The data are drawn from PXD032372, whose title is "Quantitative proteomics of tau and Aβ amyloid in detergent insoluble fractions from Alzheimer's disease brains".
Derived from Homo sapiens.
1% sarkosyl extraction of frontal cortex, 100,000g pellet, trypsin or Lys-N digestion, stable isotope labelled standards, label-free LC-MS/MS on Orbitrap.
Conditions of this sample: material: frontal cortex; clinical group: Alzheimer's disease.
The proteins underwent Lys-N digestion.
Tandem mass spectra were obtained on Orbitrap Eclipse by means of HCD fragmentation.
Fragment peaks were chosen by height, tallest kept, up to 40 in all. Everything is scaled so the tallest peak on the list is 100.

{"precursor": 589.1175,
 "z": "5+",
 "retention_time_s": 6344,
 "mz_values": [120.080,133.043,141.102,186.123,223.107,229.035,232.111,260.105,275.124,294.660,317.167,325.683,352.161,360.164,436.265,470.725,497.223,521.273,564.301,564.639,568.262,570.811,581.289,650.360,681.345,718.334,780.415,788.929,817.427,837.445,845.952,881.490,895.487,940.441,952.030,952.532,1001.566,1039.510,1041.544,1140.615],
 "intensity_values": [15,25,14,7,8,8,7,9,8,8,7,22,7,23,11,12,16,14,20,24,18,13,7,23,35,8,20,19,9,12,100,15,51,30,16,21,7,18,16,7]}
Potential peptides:
  [Carbamidomethyl]-KLHVDPENFRLLGNVLVC[Carbamidomethyl]VLAHHFG	65%
  K[Carbamidomethyl]LHVDPENFRLLGNVLVC[Carbamidomethyl]VLAHHFG	20%
Same sequence; the site is what is uncertain.
Identified fragments for the leading candidate: y2 (223.107) | y3 (360.164) | y4 (497.223) | y5 (568.262) | y6 (681.345) | y7 (780.415) | y8 (940.441) | y8++ (470.725) | y9 (1039.510) | b1 (186.123) | b3 (436.265) | b5 (650.360) | b5++ (325.683) | b13++ (788.929) | b14++ (845.952) | b14+++ (564.301) | b15++ (895.487) | b16++ (952.030) | b17++ (1001.566) | b2-H2O++ (141.102) | b5-NH3++ (317.167) | b14-NH3++ (837.445) | int. VC[Carbamidomethyl]-CO (232.111) | int. VC[Carbamidomethyl] (260.105) | int. HH (275.124) | int. HVD (352.161) | imm. F (120.080) | imm. C(cam) (133.043) | b14+++ M+1 (564.639) | b16++ M+1 (952.532)